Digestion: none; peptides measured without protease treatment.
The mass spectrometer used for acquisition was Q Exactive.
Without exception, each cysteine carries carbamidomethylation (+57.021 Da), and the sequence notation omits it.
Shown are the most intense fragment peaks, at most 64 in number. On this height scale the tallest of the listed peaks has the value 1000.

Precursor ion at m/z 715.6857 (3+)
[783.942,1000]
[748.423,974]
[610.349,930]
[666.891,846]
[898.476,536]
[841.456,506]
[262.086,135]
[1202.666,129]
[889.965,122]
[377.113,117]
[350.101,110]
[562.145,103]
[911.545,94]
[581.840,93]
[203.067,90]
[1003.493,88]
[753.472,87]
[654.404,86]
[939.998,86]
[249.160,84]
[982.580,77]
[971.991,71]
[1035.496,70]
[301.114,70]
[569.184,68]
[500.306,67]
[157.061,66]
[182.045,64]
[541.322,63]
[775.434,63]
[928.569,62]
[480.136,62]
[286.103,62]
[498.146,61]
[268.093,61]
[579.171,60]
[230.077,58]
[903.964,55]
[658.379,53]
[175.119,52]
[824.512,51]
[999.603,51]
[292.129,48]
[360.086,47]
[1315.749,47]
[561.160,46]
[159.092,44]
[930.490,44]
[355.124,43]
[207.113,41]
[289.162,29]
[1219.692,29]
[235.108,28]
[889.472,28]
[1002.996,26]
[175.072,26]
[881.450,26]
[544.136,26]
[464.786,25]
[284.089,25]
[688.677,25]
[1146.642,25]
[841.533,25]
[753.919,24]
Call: SDM[+15.9949]NDAYLGYASAVILRNR
Est. probability: 0.99
Molecular formula: C91H145N27O31S | Theoretical neutral mass: 2144.0321 Da | Explained intensity: 88% | Cleavages seen: 13 of 18 | Residues whose order the peaks leave open: S1-D2, A13-R17
What each peak is:
[783.942,1000] y14++
[748.423,974] y13++
[610.349,930] y11++
[666.891,846] y12++
[898.476,536] y16++
[841.456,506] y15++
[262.086,135] int. M[+15.9949]N
[1202.666,129] y11-NH3+
[889.965,122] y16-NH3++
[377.113,117] int. DM[+15.9949]N
[350.101,110] b3+
[562.145,103] b5-NH3+
[911.545,94] y8-NH3+
[581.840,93] y10++
[203.067,90] b2+
[1003.493,88] n/a
[753.472,87] y6-NH3+
[654.404,86] y5-NH3+
[939.998,86] y17-CH4SO++
[249.160,84] n/a
[982.580,77] y9-NH3+
[971.991,71] y17++
[1035.496,70] n/a
[301.114,70] int. NDA
[569.184,68] n/a
[500.306,67] y9++
[157.061,66] n/a
[182.045,64] n/a
[541.322,63] y4-NH3+
[775.434,63] y14-NH3++
[928.569,62] y8+
[480.136,62] n/a
[286.103,62] b3-CH4SO+
[498.146,61] n/a
[268.093,61] n/a
[579.171,60] b5+
[230.077,58] int. ND
[903.964,55] n/a
[658.379,53] y12-NH3++
[175.119,52] y1+
[824.512,51] y7-NH3+
[999.603,51] y9+
[292.129,48] int. GYA
[360.086,47] n/a
[1315.749,47] y12-NH3+
[561.160,46] b5-H2O+
[159.092,44] n/a
[930.490,44] n/a
[355.124,43] n/a
[207.113,41] int. AY-CO
[289.162,29] y2+
[1219.692,29] y11+
[235.108,28] int. AY
[889.472,28] y16-H2O++
[1002.996,26] n/a
[175.072,26] a2+
[881.450,26] n/a
[544.136,26] n/a
[464.786,25] y8++
[284.089,25] n/a
[688.677,25] n/a
[1146.642,25] n/a
[841.533,25] y7+
[753.919,24] n/a